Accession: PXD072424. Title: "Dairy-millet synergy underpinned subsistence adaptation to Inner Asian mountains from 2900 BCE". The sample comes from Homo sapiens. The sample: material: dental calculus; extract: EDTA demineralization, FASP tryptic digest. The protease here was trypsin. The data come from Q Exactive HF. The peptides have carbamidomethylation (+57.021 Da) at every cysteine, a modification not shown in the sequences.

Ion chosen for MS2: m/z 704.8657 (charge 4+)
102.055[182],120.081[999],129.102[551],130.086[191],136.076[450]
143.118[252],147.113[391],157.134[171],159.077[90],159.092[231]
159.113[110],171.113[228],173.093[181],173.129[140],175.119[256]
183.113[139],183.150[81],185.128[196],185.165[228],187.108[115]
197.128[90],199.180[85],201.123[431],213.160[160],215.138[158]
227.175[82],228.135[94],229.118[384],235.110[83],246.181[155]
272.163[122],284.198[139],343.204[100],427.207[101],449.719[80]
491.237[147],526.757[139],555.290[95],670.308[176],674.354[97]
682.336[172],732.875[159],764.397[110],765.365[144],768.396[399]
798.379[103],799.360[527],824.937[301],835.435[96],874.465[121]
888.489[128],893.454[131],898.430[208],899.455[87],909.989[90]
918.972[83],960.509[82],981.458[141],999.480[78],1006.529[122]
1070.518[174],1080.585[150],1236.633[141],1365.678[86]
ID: SVRPN(deam)DEVTAVLAVQTELKECMVVK
Confidence in the match: probable, 90%
Competing matches: SVRPNDEVTAVLAVQ(deam)TELKECMVVK, outside chance, 5%
Modified residues: deamidation on N5 | Elemental formula: C120H206N32O41S2 | Precursor mass error: -4.4 ppm | Explained intensity: 38% | Bond coverage: 15 of 24 | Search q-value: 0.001 | Taxon: Homo sapiens | Neutral mass: 2815.434 Da
Ion assignments, taking the likeliest candidate: 147.11 -> y1; 246.18 -> y2; 173.13 -> y3++; 765.37 -> y6; 893.45 -> y7; 1006.53 -> y8; 1236.63 -> y10; 187.11 -> b2; 343.20 -> b3; 555.29 -> b5; 670.31 -> b6; 799.36 -> b7; 898.43 -> b8; 449.72 -> b8++; 999.48 -> b9; 1070.52 -> b10; 129.10 -> y1-H2O; 130.09 -> y1-NH3; 981.46 -> b9-H2O; 491.24 -> b9-H2O++; 526.76 -> b10-H2O++; 159.11 -> a2; 272.16 -> internal VTA; 284.20 -> internal AVL; 102.06 -> imm E